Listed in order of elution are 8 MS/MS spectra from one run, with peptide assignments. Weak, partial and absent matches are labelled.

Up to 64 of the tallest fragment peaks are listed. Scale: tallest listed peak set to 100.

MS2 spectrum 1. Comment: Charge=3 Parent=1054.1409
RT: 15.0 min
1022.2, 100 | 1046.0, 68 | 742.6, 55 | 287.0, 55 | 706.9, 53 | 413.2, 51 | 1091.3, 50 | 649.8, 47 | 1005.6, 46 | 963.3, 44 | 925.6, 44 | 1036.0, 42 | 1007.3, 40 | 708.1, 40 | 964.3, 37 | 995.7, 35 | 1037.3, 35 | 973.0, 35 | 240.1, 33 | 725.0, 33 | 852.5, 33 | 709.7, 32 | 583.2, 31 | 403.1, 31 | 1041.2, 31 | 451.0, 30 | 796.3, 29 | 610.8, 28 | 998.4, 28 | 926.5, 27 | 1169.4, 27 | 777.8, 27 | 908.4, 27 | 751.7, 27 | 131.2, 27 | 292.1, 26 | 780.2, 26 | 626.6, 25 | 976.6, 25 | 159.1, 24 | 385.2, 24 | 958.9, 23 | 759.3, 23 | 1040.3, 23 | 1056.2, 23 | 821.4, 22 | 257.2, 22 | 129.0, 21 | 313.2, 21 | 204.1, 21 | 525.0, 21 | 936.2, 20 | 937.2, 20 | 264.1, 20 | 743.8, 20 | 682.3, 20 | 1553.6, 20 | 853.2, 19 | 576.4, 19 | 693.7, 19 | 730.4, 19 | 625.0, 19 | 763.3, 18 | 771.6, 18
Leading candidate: SAQYEQQQQQQTASAAN[+0.9840]GAEDENGLVEHK, possible, 45%; alternatively SAQYEQQQQQQTASAANGAEDEN[+0.9840]GLVEHK, unlikely, 25%
Fragment annotation, taking the likeliest candidate: 129.0 y(1)-H2O; 159.1 b(2); 287.0 b(3); 313.2 y(5)++; 413.2 y(3); 625.0 y(5); 682.3 y(6); 706.9 y(13)++ or b(6); 742.6 y(14)++; 777.8 y(15)++; 796.3 y(7); 821.4 y(16)++; 908.4 y(8)-NH3; 925.6 y(8); 926.5 y(8) isotope; 958.9 y(26)+++; 963.3 b(8); 1040.3 y(9); 1091.3 b(9); 1169.4 y(10)

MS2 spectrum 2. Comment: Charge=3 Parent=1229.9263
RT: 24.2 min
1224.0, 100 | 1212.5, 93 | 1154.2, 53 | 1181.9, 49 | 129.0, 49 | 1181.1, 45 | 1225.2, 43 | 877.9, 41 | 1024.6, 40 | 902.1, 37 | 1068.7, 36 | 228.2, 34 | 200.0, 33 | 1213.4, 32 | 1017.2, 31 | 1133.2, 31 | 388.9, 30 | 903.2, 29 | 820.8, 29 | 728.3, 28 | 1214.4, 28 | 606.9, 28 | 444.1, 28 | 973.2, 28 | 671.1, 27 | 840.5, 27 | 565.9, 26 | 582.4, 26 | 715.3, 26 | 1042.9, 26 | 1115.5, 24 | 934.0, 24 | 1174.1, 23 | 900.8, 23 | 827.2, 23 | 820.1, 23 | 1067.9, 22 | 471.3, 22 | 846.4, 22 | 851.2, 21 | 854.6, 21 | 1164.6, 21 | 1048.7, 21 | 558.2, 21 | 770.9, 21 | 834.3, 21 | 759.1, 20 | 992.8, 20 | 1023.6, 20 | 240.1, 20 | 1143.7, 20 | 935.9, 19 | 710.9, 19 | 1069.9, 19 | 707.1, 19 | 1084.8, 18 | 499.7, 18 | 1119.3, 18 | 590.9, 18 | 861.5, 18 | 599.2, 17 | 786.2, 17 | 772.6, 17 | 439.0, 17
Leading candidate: QVMEQLDKEC[+57.0215]ETINVDDVLSKPAAANTESAQPR at M+1, probable, 90%
Theoretical neutral mass: 3685.7564 Da
Fragment annotation: 200.0 a(2); 228.2 b(2); 471.3 y(4); 558.2 y(5); 599.2 b(5)-NH3; 606.9 y(12)++; 770.9 y(15)++; 820.8 y(16)++; 827.2 b(7)-NH3; 877.9 y(17)++; 902.1 y(8); 973.2 y(9); 1024.6 b(17)++ or y(28)+++; 1115.5 y(11); 1154.2 y(31)+++; 1174.1 b(20)++; 1212.5 y(12)

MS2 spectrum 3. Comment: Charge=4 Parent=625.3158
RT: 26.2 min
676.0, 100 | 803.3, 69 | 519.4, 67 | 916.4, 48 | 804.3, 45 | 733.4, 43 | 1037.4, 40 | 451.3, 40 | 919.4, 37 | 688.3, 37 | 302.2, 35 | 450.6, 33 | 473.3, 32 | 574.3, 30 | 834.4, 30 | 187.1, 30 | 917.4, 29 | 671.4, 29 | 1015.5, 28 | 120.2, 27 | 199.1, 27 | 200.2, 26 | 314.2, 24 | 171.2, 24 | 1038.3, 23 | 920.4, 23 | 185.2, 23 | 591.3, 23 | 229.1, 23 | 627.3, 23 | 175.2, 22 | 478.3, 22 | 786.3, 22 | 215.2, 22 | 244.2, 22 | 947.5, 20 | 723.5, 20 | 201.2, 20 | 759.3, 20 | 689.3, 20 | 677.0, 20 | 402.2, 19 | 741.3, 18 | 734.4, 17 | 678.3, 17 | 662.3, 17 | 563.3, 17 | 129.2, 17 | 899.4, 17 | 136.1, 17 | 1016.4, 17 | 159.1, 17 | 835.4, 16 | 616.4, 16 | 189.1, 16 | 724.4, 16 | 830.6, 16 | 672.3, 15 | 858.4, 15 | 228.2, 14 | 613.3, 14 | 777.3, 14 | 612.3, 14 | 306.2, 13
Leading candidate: NLLHIAAADLDPTDPYVDKEMR at M+1, confident, 99%
Theoretical neutral mass: 2496.2319 Da
Fragment annotation: 136.1 Imm-Y; 175.2 y(1); 228.2 b(2); 306.2 y(2); 478.3 b(4); 519.4 y(8)++; 563.3 y(4); 574.3 b(11)++; 591.3 b(5); 627.3 y(10)++; 662.3 b(6); 676.0 y(11)++; 678.3 y(5); 688.3 b(19)+++; 733.4 b(7) or y(12)++; 759.3 y(6)-H2O; 777.3 y(6); 786.3 b(8)-H2O; 919.4 b(9); 920.4 b(9) isotope; 1015.5 b(10)-NH3; 1016.4 b(10)-NH3 isotope; 1037.4 y(8); 1038.3 y(8) isotope

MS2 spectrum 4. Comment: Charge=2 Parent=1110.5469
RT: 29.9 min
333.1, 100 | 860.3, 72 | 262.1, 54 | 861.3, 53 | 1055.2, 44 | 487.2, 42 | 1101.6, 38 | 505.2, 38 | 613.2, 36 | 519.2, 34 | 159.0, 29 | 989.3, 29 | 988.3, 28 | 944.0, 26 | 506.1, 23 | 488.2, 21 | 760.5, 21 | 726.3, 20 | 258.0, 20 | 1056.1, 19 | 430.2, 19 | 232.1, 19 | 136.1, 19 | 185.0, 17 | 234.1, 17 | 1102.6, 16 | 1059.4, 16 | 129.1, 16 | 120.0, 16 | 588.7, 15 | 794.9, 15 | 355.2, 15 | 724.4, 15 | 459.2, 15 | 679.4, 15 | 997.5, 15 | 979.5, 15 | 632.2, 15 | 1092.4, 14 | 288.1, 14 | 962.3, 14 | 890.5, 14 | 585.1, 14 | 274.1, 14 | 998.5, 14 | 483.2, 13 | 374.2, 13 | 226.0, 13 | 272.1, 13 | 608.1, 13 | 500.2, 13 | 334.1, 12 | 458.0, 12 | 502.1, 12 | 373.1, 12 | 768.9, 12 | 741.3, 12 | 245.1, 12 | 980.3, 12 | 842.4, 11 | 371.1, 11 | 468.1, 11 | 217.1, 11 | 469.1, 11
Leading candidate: NFAWIEENNIKPFEGPWK at M+1, likely, 65%; alternatively NFAWIEENN[+0.9840]IKPFEGPWK, unlikely, 20%
Fragment annotation, taking the likeliest candidate: 120.0 Imm-F; 129.1 y(1)-H2O; 159.0 Imm-W; 234.1 a(2); 245.1 b(2)-NH3; 262.1 b(2); 333.1 y(2) or b(3); 430.2 y(3); 487.2 y(4); 502.1 b(4)-NH3; 519.2 b(4); 632.2 b(5); 860.3 y(7); 944.0 y(15)++ or b(16)++; 979.5 y(16)++; 988.3 y(8); 1101.6 y(9); 1102.6 y(9) isotope

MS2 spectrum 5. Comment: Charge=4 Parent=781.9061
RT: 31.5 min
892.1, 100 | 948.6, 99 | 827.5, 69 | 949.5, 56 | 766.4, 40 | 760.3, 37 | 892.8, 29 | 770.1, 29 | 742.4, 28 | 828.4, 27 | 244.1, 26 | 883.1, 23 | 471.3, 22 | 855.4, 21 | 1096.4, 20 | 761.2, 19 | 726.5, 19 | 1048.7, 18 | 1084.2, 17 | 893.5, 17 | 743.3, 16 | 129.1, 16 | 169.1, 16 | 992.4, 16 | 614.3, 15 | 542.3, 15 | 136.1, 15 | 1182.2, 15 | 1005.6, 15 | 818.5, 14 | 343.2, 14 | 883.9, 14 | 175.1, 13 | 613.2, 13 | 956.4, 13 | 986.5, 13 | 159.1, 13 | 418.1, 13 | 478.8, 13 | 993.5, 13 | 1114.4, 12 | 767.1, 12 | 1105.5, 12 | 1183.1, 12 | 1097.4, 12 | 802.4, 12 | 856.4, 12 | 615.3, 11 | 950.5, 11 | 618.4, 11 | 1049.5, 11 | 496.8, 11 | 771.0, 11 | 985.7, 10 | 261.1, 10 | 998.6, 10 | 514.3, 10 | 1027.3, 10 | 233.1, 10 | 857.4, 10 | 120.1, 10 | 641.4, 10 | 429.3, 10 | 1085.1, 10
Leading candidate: SGVVC[+57.0215]QEPVASILEDSSC[+57.0215]VLHLTVAPAKR at M+2, confident, 99%
Theoretical neutral mass: 3121.5900 Da
Fragment annotation: 175.1 y(1); 244.1 b(3); 343.2 b(4); 471.3 y(4); 496.8 y(9)++; 542.3 y(5); 613.2 b(6)-H2O; 614.3 b(6)-NH3 or b(12)++; 641.4 y(6); 726.5 y(13)++ or b(14)-H2O++; 742.4 y(7); 760.3 b(7); 761.2 b(7) isotope; 770.1 y(14)++; 827.5 y(15)++; 855.4 y(8); 856.4 y(8) isotope; 892.1 y(16)++; 948.6 y(17)++; 956.4 b(9); 992.4 y(9); 993.5 y(9) isotope; 1048.7 y(19)++; 1084.2 y(20)++; 1105.5 y(10); 1114.4 b(11); 1182.2 y(22)++ or b(22)-H2O++

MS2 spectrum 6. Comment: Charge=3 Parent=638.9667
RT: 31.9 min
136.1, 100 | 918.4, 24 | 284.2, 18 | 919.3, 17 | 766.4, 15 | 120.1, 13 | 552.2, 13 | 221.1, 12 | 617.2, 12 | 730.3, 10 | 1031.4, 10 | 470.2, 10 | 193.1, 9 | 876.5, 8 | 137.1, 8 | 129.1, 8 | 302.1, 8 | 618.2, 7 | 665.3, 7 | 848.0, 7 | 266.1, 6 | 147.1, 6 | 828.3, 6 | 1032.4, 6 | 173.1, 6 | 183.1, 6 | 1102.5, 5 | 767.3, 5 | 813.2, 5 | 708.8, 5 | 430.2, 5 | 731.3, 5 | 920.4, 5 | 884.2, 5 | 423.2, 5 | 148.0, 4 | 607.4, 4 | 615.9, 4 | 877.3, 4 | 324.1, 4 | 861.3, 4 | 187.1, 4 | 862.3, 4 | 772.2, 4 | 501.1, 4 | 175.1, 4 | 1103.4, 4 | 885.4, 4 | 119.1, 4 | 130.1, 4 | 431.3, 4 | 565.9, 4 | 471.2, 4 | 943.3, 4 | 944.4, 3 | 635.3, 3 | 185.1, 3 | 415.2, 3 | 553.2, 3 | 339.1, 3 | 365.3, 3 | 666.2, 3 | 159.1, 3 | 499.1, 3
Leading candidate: YGYN[+0.9840]GEQALGMLFWHK, confident, 98%
Theoretical neutral mass: 1913.8771 Da
Fragment annotation: 120.1 Imm-F; 136.1 Imm-Y; 147.1 y(1); 159.1 Imm-W; 193.1 a(2); 221.1 b(2); 284.2 y(2); 470.2 y(3); 471.2 y(3) isotope; 552.2 y(9)++; 615.9 y(10)++; 617.2 y(4); 708.8 y(12)++; 730.3 y(5); 731.3 y(5) isotope; 766.4 y(13)++; 813.2 b(7); 848.0 y(14)++; 861.3 y(6); 876.5 y(15)++; 884.2 b(8); 918.4 y(7); 919.3 y(7) isotope; 1031.4 y(8); 1032.4 y(8) isotope; 1102.5 y(9); 1103.4 y(9) isotope

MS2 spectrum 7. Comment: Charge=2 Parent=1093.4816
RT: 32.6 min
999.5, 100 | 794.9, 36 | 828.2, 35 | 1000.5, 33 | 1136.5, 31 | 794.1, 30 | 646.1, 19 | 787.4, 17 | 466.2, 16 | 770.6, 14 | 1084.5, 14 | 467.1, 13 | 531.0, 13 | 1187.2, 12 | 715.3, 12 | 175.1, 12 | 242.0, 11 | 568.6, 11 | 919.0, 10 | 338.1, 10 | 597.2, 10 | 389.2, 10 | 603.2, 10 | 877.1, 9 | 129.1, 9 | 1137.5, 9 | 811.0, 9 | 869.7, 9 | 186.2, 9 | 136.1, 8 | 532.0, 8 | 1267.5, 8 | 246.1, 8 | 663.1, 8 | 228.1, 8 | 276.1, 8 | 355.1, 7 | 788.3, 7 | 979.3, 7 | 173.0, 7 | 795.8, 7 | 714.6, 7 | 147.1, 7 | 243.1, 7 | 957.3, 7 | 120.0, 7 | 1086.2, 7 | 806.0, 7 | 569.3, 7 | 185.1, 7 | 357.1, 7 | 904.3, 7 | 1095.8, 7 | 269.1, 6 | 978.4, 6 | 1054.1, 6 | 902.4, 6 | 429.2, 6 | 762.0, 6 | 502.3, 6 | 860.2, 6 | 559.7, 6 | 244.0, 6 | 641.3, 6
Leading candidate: C[+39.9949]EEEDC[+57.0215]IMHPDALTILTR, likely, 70%
Fragment annotation: 175.1 y(1); 276.1 y(2); 389.2 y(3); 502.3 y(4); 531.0 b(4); 559.7 y(10)-H2O++; 568.6 y(10)++; 603.2 y(5); 646.1 b(5); 787.4 y(7); 788.3 y(7) isotope; 806.0 b(6); 828.2 y(14)++; 902.4 y(8); 957.3 y(16)++; 999.5 y(9); 1000.5 y(9) isotope; 1084.5 precursor-H2O++; 1136.5 y(10); 1137.5 y(10) isotope; 1187.2 b(9); 1267.5 y(11)

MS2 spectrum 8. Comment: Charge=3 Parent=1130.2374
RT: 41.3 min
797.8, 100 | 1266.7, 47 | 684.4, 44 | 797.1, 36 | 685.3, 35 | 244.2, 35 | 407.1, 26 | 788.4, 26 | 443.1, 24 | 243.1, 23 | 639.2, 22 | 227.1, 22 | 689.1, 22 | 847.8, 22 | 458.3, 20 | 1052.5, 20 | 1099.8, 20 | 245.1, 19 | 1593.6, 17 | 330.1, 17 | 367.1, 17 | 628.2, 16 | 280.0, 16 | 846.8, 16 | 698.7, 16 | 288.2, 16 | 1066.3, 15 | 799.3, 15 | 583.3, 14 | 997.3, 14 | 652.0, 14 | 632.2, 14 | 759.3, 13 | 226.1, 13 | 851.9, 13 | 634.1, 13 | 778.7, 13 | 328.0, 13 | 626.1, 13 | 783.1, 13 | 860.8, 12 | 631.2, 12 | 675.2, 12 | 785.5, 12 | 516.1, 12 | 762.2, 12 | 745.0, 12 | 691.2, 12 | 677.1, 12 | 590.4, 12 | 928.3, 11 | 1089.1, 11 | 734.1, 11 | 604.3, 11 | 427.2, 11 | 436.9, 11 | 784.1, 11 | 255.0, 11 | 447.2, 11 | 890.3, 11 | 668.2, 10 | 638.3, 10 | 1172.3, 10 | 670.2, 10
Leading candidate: LESMMMTIDGAGTGAASAVPETPLQEDILAVLR at M+1, probable, 90%
Theoretical neutral mass: 3386.6772 Da
Fragment annotation: 243.1 b(2); 288.2 y(2); 330.1 b(3); 458.3 y(4); 634.1 y(11)++; 684.4 y(6); 797.8 y(14)++; 997.3 y(19)++; 1052.5 b(9) or b(22)-H2O++; 1266.7 y(11)

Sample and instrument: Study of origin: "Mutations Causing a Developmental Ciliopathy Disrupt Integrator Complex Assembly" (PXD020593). The study's record names Drosophila melanogaster and Homo sapiens. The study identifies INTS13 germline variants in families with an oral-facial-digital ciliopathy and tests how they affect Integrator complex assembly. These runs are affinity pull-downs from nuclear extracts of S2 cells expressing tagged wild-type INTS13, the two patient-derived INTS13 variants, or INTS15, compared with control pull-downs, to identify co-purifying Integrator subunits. Sample conditions: strain: S2. Protein digestion was performed with trypsin. The mass spectrometer was Orbitrap Fusion. Fragment masses are of low resolution, good to about 0.5 m/z.